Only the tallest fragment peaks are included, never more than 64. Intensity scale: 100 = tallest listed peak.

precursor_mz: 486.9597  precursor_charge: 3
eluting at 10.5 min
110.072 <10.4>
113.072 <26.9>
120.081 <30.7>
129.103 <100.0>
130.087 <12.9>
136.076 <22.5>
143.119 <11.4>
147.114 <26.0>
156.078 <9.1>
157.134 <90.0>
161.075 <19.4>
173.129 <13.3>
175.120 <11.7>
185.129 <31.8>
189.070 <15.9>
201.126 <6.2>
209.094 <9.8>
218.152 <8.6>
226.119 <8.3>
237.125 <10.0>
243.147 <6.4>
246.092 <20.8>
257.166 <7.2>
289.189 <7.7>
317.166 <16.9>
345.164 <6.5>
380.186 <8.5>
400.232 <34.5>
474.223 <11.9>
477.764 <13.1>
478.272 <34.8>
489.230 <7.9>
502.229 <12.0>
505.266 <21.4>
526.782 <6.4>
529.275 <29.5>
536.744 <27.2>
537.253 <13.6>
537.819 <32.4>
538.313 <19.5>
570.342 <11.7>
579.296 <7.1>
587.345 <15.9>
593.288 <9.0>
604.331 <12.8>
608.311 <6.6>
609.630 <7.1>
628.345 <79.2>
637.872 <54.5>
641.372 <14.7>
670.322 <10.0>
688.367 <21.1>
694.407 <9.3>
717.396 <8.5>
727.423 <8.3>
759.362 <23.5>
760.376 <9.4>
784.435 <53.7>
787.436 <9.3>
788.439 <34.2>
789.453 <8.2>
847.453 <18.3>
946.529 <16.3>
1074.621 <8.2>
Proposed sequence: ALTVKVDKVSEAAK, probability 99%
Theoretical neutral mass: 1457.8453 Da
Explained intensity: 37%
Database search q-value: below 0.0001
Protein match: Large ribosomal subunit protein uL15 (rplO, A0A8S0X3J8)
Residues whose order the peaks leave open: D7-K8, S10-E11
Peak identities:
ion	m/z
y1-H2O	129.103
a2	157.134
y12++	637.872
y10++	537.819
b2	185.129
y1	147.114
y5	505.266
y8	847.453
y9	946.529
y11++	587.345
y1-NH3	130.087
y6	604.331
y13++	694.407
y2	218.152
y10	1074.621
y3	289.189
y2-NH3	201.126
Probable co-eluting peptide: GMGVVEPQR [z=2] - y1 175.120, b2 189.070, b3 246.092, y3 400.232, y4 529.275, y5 628.345, b7 670.322, y7 784.435

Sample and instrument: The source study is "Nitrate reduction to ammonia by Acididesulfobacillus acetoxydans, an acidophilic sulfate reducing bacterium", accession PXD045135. This sample is of Acididesulfobacillus acetoxydans origin. Enzymatic digestion was performed using trypsin. Measured on Orbitrap Exploris 480 (HCD).